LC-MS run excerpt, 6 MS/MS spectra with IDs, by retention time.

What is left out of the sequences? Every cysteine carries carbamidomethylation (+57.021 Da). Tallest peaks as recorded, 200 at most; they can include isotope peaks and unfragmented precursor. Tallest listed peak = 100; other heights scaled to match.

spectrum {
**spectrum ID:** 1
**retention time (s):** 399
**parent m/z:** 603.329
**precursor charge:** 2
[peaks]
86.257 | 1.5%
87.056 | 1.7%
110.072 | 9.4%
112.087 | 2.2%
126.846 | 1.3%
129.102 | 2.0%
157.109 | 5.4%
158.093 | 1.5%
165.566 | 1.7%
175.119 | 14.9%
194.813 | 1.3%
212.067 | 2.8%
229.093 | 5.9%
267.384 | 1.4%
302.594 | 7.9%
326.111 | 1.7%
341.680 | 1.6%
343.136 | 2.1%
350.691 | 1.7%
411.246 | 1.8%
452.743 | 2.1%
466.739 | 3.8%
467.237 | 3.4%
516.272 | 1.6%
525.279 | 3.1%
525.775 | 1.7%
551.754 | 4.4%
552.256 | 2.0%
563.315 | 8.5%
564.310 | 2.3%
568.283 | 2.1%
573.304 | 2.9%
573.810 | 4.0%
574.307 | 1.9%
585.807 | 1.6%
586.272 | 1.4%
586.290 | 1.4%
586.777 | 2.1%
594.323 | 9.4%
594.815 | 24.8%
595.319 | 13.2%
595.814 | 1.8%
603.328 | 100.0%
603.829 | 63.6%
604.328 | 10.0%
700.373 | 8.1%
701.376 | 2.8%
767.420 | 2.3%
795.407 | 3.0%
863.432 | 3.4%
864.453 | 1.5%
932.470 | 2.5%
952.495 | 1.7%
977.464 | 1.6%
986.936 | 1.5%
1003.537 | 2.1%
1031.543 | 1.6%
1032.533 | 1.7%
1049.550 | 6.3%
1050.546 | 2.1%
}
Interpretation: RPGQENIHVR
Confidence: 0.99
Monoisotopic mass: 1204.6425 Da
Peak annotations: 87.056 -> imm. N; 110.072 -> imm. H; 112.087 -> imm. R-NH3; 157.109 -> y(1)-H2O; 158.093 -> y(1)-NH3; 175.119 -> y(1); 411.246 -> y(3); 466.739 -> b(8) 2+; 467.237 -> b(8) 2+ 13C; 516.272 -> b(9) 2+; 525.279 -> y(9) 2+; 568.283 -> b(5); 594.323 -> p-H2O 2+; 594.815 -> p-NH3 2+; 595.319 -> p-NH3 2+ 13C; 603.328 -> p 2+; 603.829 -> p 2+ 13C; 604.328 -> p 2+ 13C2; 767.420 -> y(6); 795.407 -> b(7); 932.470 -> b(8); 952.495 -> y(8); 1003.537 -> a(9); 1031.543 -> b(9); 1049.550 -> y(9); 1050.546 -> y(9) 13C
Likely also present: NNNYHSTSLR/2 at m/z 603.29, with 229.093 -> b(2); 343.136 -> b(3); 563.315 -> y(5); 700.373 -> y(6); 863.432 -> y(7)

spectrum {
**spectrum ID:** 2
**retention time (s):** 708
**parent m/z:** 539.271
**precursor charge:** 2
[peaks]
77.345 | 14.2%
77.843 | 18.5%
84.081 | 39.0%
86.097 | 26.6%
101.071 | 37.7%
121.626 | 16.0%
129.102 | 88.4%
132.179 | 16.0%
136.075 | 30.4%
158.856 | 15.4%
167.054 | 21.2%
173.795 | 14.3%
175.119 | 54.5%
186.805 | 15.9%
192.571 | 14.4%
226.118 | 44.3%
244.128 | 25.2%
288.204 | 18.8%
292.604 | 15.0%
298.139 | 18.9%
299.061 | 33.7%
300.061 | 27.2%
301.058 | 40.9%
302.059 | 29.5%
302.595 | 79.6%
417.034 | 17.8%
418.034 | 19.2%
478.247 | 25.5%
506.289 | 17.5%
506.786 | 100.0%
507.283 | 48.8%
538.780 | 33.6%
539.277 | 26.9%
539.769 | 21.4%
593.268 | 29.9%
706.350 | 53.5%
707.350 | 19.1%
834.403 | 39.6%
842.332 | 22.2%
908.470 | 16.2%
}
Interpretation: DKQLDTMAR
Confidence: 0.99
Monoisotopic mass: 1076.5284 Da
Peak annotations: 84.081 -> imm. K-NH3; 86.097 -> imm. L/I; 101.071 -> imm. Q; 175.119 -> y(1); 226.118 -> b(2)-H2O; 244.128 -> b(2); 478.247 -> y(4); 593.268 -> y(5); 706.350 -> y(6); 707.350 -> y(6) 13C; 834.403 -> y(7)

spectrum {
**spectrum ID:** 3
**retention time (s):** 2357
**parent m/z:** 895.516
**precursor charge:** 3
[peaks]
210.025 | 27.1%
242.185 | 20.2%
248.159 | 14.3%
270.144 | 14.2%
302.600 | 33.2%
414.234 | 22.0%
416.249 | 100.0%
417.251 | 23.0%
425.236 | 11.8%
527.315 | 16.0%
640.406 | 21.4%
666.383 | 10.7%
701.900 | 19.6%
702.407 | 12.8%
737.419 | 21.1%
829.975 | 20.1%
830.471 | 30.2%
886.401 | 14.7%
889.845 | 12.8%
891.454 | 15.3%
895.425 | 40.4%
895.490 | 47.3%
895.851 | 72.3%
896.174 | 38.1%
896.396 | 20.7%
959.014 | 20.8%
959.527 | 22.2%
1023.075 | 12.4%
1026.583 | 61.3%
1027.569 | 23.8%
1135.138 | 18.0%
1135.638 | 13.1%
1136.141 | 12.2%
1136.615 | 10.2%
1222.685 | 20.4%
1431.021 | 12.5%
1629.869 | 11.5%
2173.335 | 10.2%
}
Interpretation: LKGDIIKPTLHDAAGKPLDVSVPATK
Confidence: 0.90
Monoisotopic mass: 2683.5273 Da
Peak annotations: 242.185 -> b(2); 248.159 -> y(2); 270.144 -> int. PAT; 414.234 -> b(4); 416.249 -> y(4); 417.251 -> y(4) 13C; 425.236 -> int. PLDV; 527.315 -> b(5); 640.406 -> b(6); 666.383 -> b(12) 2+; 701.900 -> b(13) 2+; 702.407 -> b(13) 2+ 13C; 737.419 -> b(14) 2+; 829.975 -> b(16) 2+; 830.471 -> b(16) 2+ 13C; 889.845 -> p-NH3 3+; 959.014 -> y(19) 2+; 1023.075 -> y(20) 2+; 1026.583 -> y(10); 1135.138 -> b(22) 2+; 1135.638 -> b(22) 2+ 13C; 1136.141 -> b(22) 2+ 13C2

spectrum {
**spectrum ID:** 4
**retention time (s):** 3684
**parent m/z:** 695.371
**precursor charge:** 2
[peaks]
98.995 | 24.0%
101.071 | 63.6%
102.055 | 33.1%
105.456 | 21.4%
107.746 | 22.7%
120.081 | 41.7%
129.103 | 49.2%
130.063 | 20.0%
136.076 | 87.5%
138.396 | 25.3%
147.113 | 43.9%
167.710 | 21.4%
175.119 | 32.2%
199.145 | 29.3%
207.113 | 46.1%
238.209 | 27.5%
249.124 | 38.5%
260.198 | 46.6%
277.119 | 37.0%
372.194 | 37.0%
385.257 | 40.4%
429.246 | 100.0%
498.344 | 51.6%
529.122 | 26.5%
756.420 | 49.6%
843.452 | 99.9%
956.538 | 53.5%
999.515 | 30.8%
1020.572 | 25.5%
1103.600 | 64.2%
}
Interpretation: ASQFLSEELPIR
Confidence: 0.99
Monoisotopic mass: 1388.7300 Da
Peak annotations: 101.071 -> imm. Q; 102.055 -> imm. E; 120.081 -> imm. F; 175.119 -> y(1); 385.257 -> y(3); 498.344 -> y(4); 756.420 -> y(6); 843.452 -> y(7); 956.538 -> y(8); 1103.600 -> y(9)

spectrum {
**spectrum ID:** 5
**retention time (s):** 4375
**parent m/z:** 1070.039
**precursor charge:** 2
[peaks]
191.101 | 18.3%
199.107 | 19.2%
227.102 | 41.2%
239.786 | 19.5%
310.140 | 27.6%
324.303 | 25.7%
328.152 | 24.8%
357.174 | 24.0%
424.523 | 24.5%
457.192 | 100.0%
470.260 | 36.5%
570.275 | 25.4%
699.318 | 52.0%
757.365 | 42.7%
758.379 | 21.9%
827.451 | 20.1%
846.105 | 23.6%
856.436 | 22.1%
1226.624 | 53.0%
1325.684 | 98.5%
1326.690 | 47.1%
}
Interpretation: VADAIVGKDLEDVPTEELEP
Confidence: 0.90
Monoisotopic mass: 2138.0631 Da
Peak annotations: 199.107 -> int. PT; 227.102 -> y(2)-H2O; 310.140 -> int. PTE-H2O; 328.152 -> int. PTE; 357.174 -> b(4); 457.192 -> int. PTEE; 470.260 -> b(5); 570.275 -> int. PTEEL; 699.318 -> y(6)-H2O; 757.365 -> y(13) 2+; 1226.624 -> b(12); 1325.684 -> b(13); 1326.690 -> b(13) 13C

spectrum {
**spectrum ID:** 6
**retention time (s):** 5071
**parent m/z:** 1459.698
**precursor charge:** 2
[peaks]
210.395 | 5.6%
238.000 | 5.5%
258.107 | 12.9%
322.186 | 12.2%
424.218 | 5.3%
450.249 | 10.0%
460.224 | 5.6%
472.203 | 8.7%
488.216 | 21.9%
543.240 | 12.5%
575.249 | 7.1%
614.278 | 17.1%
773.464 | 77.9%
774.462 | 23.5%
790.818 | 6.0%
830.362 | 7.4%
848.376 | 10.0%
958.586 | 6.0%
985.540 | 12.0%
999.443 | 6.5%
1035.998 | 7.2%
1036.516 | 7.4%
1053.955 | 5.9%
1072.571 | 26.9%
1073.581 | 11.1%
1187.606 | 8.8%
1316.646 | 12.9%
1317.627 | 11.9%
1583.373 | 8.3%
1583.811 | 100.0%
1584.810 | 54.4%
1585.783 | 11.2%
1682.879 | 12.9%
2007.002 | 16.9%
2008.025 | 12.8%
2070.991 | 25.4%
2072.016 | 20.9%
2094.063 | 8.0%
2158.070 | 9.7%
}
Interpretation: DVEQAAFSPGSM[+15.9949]VPGIEDSPDPLLQFR
Confidence: 0.99
Monoisotopic mass: 2917.3804 Da
Peak annotations: 258.107 -> int. EQ; 322.186 -> y(2); 450.249 -> y(3); 472.203 -> b(4); 488.216 -> int. PGSM[+15.9949]V; 543.240 -> b(5); 614.278 -> b(6); 773.464 -> y(6); 774.462 -> y(6) 13C; 830.362 -> b(8)-H2O; 848.376 -> b(8); 985.540 -> y(8); 1035.998 -> y(19) 2+; 1072.571 -> y(9); 1073.581 -> y(9) 13C; 1187.606 -> y(10); 1316.646 -> y(11); 1583.811 -> y(14); 1584.810 -> y(14) 13C; 1682.879 -> y(15); 2007.002 -> y(19)-CH4SO; 2070.991 -> y(19); 2158.070 -> y(20)

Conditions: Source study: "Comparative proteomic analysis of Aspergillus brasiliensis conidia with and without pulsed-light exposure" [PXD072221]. Source species: Aspergillus brasiliensis CBS 101740. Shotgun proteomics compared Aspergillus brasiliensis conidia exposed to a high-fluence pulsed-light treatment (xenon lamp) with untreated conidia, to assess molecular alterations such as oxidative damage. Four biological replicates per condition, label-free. Sample conditions: strain: CBS 101740; material: conidia; treatment: untreated control; dose: 0 J/cm2. Proteolysis was carried out with trypsin. Instrument used: Q Exactive HF.